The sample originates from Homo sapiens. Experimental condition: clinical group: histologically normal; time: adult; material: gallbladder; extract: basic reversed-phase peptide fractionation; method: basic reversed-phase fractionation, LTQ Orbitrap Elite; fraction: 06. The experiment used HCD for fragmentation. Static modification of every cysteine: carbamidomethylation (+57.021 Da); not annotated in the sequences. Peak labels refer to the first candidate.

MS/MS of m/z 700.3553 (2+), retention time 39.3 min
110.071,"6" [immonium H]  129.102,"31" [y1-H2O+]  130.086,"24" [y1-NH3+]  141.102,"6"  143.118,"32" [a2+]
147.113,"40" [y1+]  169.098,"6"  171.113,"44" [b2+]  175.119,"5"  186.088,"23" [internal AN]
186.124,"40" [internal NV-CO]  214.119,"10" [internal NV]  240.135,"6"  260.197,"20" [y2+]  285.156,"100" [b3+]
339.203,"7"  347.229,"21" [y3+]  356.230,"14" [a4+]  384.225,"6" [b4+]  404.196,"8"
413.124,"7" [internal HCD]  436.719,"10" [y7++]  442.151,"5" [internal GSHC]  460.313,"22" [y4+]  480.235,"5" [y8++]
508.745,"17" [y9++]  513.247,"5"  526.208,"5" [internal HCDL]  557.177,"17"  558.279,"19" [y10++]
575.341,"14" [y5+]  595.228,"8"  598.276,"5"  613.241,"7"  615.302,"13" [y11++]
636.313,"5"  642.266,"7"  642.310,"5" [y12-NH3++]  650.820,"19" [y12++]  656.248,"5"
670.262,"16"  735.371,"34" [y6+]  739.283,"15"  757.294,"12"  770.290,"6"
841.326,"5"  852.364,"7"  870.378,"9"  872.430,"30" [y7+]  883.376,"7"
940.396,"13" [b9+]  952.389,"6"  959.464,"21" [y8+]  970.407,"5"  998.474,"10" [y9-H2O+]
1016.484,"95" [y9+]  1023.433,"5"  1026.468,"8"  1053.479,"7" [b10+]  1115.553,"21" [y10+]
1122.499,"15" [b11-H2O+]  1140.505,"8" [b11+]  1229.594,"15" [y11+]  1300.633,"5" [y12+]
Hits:
1. VANVGSHCDLSLK (prob. 0.99)
Mods: only the fixed ones; Calculated mass: 1398.6925 Da; Share of listed intensity explained: 81%; Precursor neutral mass: 1398.696 Da